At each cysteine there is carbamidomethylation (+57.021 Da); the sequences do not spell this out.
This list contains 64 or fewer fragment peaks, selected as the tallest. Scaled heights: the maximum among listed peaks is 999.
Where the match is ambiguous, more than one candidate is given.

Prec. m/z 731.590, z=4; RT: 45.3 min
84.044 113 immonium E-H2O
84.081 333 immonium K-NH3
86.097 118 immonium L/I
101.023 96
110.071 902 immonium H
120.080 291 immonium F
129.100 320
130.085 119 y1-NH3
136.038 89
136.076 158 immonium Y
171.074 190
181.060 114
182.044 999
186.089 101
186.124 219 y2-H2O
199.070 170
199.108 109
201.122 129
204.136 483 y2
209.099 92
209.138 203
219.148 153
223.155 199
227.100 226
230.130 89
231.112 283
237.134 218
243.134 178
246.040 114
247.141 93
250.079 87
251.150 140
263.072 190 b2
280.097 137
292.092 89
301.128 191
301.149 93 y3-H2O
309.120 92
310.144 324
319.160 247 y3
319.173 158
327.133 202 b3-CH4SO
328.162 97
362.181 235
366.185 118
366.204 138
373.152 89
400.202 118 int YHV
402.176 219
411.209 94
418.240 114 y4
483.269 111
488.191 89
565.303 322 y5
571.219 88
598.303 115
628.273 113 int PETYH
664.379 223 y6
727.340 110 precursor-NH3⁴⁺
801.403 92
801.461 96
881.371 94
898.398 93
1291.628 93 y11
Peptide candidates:
- DM[Oxidation]QFNDTTAHIEVNPETYHVFVDGK, 90%
Molecular formula: C128H187N33O44S; Calculated monoisotopic mass: 2922.3130 Da; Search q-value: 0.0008; From protein: Urease subunit beta (ureB, P69996); Residues: 526-550; Neutral mass: 2922.331 Da; Order taken from the database: D1-M2, Q3-N14, P15-H19, G24-K25

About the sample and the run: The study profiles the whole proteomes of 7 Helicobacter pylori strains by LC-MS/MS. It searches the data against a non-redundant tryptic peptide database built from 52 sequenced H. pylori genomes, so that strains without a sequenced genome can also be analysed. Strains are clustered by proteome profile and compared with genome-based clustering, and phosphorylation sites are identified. Conditions of this sample: organism: Helicobacter pylori. Proteins were proteolysed with trypsin.